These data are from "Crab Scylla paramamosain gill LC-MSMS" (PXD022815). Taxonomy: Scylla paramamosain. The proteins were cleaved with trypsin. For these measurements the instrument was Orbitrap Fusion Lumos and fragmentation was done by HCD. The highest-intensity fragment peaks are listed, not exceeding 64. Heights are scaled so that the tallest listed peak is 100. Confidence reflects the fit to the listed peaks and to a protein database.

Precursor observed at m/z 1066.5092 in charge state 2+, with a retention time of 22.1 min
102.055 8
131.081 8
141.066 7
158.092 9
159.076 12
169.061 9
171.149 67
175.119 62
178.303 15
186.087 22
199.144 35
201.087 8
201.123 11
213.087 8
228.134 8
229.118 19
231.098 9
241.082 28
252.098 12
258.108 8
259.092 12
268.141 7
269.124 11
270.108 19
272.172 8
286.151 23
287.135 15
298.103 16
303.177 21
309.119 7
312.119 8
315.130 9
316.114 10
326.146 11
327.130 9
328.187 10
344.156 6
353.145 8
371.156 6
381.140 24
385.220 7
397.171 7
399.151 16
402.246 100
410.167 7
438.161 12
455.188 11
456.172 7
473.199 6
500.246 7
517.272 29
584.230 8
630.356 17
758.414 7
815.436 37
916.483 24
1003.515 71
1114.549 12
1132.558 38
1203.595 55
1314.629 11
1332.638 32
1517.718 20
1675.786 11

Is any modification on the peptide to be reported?
No, there is none to report.

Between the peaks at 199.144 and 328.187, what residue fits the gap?
Peak-to-peak difference 129.043; matches glutamate (E), residue mass 129.043.

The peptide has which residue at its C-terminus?
R, that is, arginine.

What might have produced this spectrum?
VVEEGTGQEAESTGQLDVQR
Assignment confidence: 0.99

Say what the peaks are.
102.055	imm. E
131.081	int(GT-CO)
141.066	int(GT-H2O)
158.092	y(1)-NH3
159.076	int(GT)
171.149	a(2)
175.119	y(1)
186.087	int(GQ)
199.144	b(2)
201.087	int(EA)
201.123	int(VE-CO)
228.134	int(VQ)
229.118	int(VE)
231.098	int(EE-CO)
241.082	int(EE-H2O)
258.108	int(QE)
259.092	int(EE)
269.124	int(TGQ-H2O)
286.151	y(2)-NH3
287.135	int(TGQ)
298.103	int(EEG-H2O)
303.177	y(2)
315.130	int(GQE)
316.114	int(EEG)
328.187	b(3)
344.156	int(GTGQ)
385.220	y(3)-NH3
402.246	y(3)
500.246	y(4)-NH3
517.272	y(4)
630.356	y(5)
758.414	y(6)
815.436	y(7)
916.483	y(8)
1003.515	y(9)
1114.549	y(10)-H2O
1132.558	y(10)
1203.595	y(11)
1314.629	y(12)-H2O
1332.638	y(12)
1517.718	y(14)
1675.786	y(16)